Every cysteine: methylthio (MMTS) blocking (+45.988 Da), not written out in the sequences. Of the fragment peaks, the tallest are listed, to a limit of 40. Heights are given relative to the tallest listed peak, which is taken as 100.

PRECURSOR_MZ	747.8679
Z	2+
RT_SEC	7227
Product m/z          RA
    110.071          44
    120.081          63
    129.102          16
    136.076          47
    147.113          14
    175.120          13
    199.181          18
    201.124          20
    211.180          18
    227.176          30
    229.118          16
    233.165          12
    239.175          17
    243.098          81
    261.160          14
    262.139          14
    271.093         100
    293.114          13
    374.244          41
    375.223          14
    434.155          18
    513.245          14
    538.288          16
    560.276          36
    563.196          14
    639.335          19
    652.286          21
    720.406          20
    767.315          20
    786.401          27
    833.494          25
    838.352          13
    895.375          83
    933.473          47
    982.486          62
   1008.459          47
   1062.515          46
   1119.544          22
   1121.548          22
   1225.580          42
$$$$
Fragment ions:
ion	m/z
y_1 +R	175.120
y_6	720.406
y_7 +L	833.494
y_8 +C	982.486
y_9 +H	1119.544
y_9²⁺	560.276
b_2 +DL	229.118
b_4 +FH	513.245
a_2	201.124
imm H	110.071
imm F	120.081
ID: DLFHCLSFTIPR, near certain, 99%
Molecular formula: C68H103N17O17S2 | Theoretical neutral mass: 1493.7159 Da | Share of listed intensity explained: 27% | Backbone bonds with an ion: 6 of 11 | Neutral mass: 1493.721 Da | Order taken from the database: D1-L2, S7-P11

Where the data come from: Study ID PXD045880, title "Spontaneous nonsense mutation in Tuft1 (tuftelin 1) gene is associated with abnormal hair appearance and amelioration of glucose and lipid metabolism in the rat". Sample origin: Rattus norvegicus. Sample conditions: strain: BXH6 recombinant inbred; material: liver; genotype: wild type. Protein cleavage by trypsin. MS instrument: Orbitrap Exploris 480 | fragmentation: HCD.